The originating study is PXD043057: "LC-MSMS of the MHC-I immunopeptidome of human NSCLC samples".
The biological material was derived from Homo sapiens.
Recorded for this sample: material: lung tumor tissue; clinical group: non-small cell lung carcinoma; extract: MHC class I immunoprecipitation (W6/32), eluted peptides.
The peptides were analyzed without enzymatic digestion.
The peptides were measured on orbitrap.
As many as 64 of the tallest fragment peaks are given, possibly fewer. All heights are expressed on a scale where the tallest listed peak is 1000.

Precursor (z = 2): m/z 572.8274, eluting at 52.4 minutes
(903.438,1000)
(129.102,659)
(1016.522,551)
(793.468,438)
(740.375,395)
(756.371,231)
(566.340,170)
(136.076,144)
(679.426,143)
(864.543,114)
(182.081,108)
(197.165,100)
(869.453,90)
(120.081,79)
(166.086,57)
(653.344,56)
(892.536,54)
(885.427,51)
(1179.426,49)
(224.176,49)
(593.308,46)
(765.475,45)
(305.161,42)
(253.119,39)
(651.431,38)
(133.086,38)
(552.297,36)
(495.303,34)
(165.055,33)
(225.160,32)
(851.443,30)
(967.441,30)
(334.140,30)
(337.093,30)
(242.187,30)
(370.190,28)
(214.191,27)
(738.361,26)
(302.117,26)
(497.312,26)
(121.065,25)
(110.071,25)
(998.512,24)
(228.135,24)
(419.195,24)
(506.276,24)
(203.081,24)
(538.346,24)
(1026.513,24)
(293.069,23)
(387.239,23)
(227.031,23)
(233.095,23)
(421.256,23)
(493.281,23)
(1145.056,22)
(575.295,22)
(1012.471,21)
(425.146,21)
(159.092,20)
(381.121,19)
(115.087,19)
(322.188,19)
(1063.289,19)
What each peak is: 182.081 = y1 +Y, 253.119 = y2 +A, 495.303 = b4, 566.340 = b5 +A, 679.426 = b6 +L, 793.468 = b7 +N, 892.536 = b8 +V, 538.346 = a5, 651.431 = a6, 765.475 = a7, 864.543 = a8, 136.076 = imm Y
Peptide matches:
#1 RQPLALNVAY: 99%
Modifications: none | Formula: C52H85N15O14 | Explained intensity: 24% | Bond coverage: 6 of 9 | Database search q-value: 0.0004 | Organism: Homo sapiens | Residues the ladder does not order: R1-L4
Another precursor seems to contribute: KLYSTMVRF (2+), giving 166.086 = y1, 242.187 = b2, 322.188 = y2, 421.256 = y3, 552.297 = y4, 653.344 = y5, 740.375 = y6, 903.438 = y7, 1016.522 = y8